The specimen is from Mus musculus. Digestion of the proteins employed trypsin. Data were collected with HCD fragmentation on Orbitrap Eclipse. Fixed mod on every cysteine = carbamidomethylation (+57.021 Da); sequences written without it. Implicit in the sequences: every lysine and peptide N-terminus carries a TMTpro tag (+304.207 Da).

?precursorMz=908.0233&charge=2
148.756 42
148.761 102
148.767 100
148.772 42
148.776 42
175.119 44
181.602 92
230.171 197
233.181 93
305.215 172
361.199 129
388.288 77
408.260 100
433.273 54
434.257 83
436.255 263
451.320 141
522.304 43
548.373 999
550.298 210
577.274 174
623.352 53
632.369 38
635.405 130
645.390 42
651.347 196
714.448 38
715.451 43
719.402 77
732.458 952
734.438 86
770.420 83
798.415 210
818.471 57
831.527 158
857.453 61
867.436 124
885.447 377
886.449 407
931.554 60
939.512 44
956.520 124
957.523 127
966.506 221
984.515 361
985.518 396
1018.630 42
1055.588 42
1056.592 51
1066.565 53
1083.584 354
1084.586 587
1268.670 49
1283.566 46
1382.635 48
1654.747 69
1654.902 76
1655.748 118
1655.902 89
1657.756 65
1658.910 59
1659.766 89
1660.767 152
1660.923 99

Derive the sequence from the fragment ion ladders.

The precursor at m/z 908.0233, charge 2+, has a neutral mass of 1814.032 Da.

From a start of water plus a proton (19.018), the y ions read from the C-terminal end:
y1 451.320: +432.302 = K(+304.21)
y2 548.373: +97.053 = P
y3 635.405: +87.032 = S
y4 732.458: +97.053 = P
y5 831.527: +99.069 = V
Going from the last y ion to the whole peptide (MH+): 983.51 = a gap of unknown composition

b ladder as read from the N-terminus, with a proton (1.007) as the base:
b1 436.255: +435.248 = M with the terminal +304.21
b2 550.298: +114.043 = N
b3 651.347: +101.049 = T
b4 798.415: +147.068 = F
b5 885.447: +87.032 = S
b6 984.515: +99.068 = V
b7 1083.584: +99.069 = V

Record: peptide MNTFSVVPSPK, matched; mass 1814.026 Da, calculated.

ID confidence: 0.99
Interpreted peaks: 451.320 [y1], 548.373 [y2], 635.405 [y3], 732.458 [y4], 831.527 [y5], 436.255 [b1], 550.298 [b2], 651.347 [b3], 798.415 [b4], 885.447 [b5], 984.515 [b6], 1083.584 [b7], 714.448 [y4-18], 867.436 [b5-18], 966.506 [b6-18], 1066.565 [b7-17], 408.260 [a1], 522.304 [a2], 623.352 [a3], 770.420 [a4], 857.453 [a5], 956.520 [a6], 1055.588 [a7], 305.215 [whole tag], 886.449 [b5 isotope], 957.523 [a6 isotope], 985.518 [b6 isotope], 1056.592 [a7 isotope]